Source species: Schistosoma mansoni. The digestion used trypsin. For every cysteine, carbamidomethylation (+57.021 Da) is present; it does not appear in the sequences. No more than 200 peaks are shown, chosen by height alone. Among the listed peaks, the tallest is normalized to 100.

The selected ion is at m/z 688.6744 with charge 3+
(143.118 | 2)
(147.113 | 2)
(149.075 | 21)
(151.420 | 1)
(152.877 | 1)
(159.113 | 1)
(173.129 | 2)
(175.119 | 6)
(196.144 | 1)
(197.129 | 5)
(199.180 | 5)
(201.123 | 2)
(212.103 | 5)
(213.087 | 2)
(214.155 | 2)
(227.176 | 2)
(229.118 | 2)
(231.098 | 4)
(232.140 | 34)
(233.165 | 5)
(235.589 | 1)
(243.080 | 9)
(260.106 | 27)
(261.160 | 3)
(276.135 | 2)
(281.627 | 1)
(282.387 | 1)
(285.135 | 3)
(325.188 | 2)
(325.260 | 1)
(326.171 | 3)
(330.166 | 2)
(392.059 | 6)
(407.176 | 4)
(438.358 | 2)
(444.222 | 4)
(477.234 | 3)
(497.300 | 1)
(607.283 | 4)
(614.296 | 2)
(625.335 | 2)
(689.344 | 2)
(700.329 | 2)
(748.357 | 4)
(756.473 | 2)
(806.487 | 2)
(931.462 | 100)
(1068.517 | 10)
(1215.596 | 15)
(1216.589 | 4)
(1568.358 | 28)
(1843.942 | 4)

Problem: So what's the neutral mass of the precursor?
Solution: M = (m/z − 1.00728) × 3 = 2063.001 Da.

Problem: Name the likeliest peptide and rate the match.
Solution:
#1 MQFLTEVFHPNIYPDGR (99%)

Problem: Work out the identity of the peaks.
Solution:
  175.119 y1
  201.123 internal EV-CO
  212.103 internal PN
  213.087 internal PD
  229.118 internal EV
  231.098 internal TE
  232.140 y2
  233.165 internal FL-CO
  243.080 b2-NH3
  260.106 b2
  261.160 internal FL
  276.135 internal QF
  285.135 internal FH
  325.188 internal PNI
  330.166 internal TEV
  407.176 b3
  444.222 y4
  477.234 internal TEVF
  607.283 y5
  700.329 internal PNIYPD
  931.462 y8
  1068.517 y9
  1215.596 y10
  1216.589 y10 13C

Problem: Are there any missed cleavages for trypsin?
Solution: There are none.

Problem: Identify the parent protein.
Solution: Ubiquitin-conjugating enzyme E2 G2 (G4LWV8), residues 71 to 87.

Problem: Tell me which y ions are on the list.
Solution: y1, y2, y4, y5, y8, y9 and y10.